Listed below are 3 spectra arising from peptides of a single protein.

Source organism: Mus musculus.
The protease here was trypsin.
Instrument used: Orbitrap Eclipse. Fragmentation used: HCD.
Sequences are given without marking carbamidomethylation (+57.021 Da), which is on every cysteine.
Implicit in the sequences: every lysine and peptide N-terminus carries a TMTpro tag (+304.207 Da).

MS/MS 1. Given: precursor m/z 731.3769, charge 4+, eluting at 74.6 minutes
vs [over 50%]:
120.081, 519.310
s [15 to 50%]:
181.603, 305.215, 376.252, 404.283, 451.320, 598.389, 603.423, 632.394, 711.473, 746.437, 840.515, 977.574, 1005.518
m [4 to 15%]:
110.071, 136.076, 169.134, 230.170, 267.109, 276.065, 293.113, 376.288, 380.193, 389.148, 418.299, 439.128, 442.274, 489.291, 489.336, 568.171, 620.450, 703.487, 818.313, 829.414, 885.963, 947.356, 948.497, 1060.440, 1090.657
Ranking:
1) VDLNSN[Deamidated]GFICDYELHELFK | 98%
What each peak is:
451.320	y1 +K
598.389	y2 +F
711.473	y3 +L
840.515	y4 +E
977.574	y5 +H
489.291	y5++
1090.657	y6 +L
829.414	y10++
885.963	y11++ +I
404.283	b1 +V
519.310	b2 +D
632.394	b3 +L
746.437	b4 +N
948.497	b6 +SN[Deamidated]
1005.518	b7 +G
376.288	a1
267.109	HE internal
276.065	CD internal
293.113	YE internal
380.193	ELH internal
389.148	ICD internal
439.128	CDY internal
568.171	CDYE internal
110.071	imm. H
120.081	imm. F
136.076	imm. Y
305.215	whole tag

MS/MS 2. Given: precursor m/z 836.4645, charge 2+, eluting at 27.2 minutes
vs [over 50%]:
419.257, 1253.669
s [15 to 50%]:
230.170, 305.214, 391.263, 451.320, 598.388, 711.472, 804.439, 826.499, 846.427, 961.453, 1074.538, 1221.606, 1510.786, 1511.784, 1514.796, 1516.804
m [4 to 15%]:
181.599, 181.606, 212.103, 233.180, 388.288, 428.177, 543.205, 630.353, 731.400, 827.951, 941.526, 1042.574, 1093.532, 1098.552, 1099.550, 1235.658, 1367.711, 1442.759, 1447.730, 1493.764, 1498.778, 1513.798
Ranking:
1) NPNTDDLFK | 99%
What each peak is:
451.320	y1 +K
598.388	y2 +F
711.472	y3 +L
826.499	y4 +D
941.526	y5 +D
1042.574	y6 +T
1253.669	y8 +PN
419.257	b1 +N
630.353	b3 +PN
731.400	b4 +T
846.427	b5 +D
961.453	b6 +D
1074.538	b7 +L
1221.606	b8 +F
1235.658	y8-H2O
391.263	a1
827.951	precursor-NH3++
212.103	PN internal
428.177	PNTD internal
543.205	PNTDD internal
305.214	whole tag

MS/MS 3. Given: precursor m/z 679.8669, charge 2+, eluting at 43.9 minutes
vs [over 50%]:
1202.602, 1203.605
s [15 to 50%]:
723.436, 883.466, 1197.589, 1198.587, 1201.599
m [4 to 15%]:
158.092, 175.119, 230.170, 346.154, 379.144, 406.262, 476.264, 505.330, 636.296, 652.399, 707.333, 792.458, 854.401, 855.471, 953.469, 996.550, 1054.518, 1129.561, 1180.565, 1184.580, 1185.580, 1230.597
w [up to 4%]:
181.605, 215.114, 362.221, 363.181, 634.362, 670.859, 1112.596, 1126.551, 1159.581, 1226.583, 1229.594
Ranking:
1) TVFACLMGR | 99%
What each peak is:
175.119	y1 +R
363.181	y3 +MG
476.264	y4 +L
636.296	y5 +C
707.333	y6 +A
854.401	y7 +F
953.469	y8 +V
406.262	b1 +T
505.330	b2 +V
652.399	b3 +F
723.436	b4 +A
883.466	b5 +C
996.550	b6 +L
158.092	y1-NH3
215.114	y2-NH3
346.154	y3-NH3
855.471	a5
670.859	precursor-H2O++
379.144	FAC internal

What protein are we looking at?
Plastin-3 (Pls3, Q99K51).

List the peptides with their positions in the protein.
VDLNSNGFICDYELHELFK (24-42), NPNTDDLFK (150-158), TVFACLMGR (617-625).

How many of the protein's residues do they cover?
The protein has 630 residues and they cover 37 of them (6%).